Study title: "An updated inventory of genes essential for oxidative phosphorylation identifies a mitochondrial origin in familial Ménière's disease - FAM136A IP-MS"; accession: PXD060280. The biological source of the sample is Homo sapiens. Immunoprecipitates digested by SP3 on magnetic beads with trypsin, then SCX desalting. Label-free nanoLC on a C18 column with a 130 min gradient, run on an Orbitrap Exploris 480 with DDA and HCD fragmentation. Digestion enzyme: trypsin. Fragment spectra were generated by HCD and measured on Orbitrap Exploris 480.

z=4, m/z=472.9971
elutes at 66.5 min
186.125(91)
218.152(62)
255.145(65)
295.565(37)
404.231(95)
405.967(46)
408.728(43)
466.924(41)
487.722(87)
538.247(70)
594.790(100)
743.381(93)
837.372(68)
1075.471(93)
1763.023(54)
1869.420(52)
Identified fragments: y10++ = 594.790; b4 = 404.231; y13++ = 743.381; y9 = 1075.471; int GK = 186.125; y8++ = 487.722; y9++ = 538.247; y7 = 837.372; y2 = 218.152
Candidate: AGKFPSLLTHNENM[Dioxidation]VAK (35%); alternatively another sequence or form (65%)